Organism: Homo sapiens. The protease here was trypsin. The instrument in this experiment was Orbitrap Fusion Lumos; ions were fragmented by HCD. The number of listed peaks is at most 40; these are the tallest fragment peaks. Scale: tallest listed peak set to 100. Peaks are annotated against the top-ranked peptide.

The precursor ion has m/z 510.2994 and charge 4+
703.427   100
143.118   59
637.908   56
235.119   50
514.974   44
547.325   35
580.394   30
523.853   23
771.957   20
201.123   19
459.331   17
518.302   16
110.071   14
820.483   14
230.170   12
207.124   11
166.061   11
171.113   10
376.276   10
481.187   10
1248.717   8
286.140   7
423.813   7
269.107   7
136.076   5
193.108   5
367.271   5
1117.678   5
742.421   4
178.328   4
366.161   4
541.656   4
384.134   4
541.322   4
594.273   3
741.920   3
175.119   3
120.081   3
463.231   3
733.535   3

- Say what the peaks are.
  376.276 y1 +K[TMT6plex]; 733.535 y2 +K[TMT6plex]; 367.271 y2^2; 423.813 y3^2 +L; 459.331 y4^2 +A; 523.853 y5^2 +E; 580.394 y6^2 +I; 637.908 y7^2 +D; 703.427 y8^2 +M; 771.957 y9^2 +H; 514.974 y9^3; 820.483 y10^2 +P; 547.325 y10^3; 171.113 b2 +AV; 286.140 b3 +D; 143.118 a2; 207.124 int PH-28; 235.119 int PH; 269.107 int HM; 366.161 int PHM; 384.134 int HMD; 463.231 int DIPH; 481.187 int PHMD; 594.273 int PHMDI; 110.071 Imm-H; 230.170 intact tag

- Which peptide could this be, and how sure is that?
  AVDIPHMDIEALK[TMT6plex]K[TMT6plex]
Certainty: very high
Other candidates: none in contention

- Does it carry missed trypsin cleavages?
  1 (after K13).

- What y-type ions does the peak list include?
  y1, y2, y3, y4, y5, y6, y7, y8, y9 and y10.

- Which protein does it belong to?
  Large ribosomal subunit protein uL1 (RPL10A, P62906), residues 79 to 92.